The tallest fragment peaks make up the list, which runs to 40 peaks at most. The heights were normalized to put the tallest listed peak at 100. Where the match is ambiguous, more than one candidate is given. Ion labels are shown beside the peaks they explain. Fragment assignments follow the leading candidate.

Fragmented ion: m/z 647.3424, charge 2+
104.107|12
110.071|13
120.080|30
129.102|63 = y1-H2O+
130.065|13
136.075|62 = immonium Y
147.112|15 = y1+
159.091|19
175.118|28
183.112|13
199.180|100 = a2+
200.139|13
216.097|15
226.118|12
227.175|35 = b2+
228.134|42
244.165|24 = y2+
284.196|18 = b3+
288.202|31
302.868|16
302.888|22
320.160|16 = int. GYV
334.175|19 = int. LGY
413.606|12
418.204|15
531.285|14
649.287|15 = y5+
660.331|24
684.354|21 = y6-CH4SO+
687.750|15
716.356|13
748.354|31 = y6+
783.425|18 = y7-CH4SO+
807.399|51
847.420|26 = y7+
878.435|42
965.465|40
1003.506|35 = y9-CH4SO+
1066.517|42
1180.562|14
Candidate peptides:
#1 ILGYVVEM(ox)Q(deam)PK - 95%
Modifications: oxidation on M8 and deamidation on Q9 | Molecular formula: C59H96N12O18S | Theoretical neutral mass: 1292.6686 Da | Intensity explained: 47% | Organism: Mus musculus | Residues whose order the peaks leave open: E7-Q9

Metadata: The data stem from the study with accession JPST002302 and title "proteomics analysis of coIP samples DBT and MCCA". The analysed material came from Mus musculus. The sample: treatment: anti-MCCA antibody pull-down. Proteins were proteolysed with trypsin. Acquisition details: instrument Q Exactive, fragmentation HCD.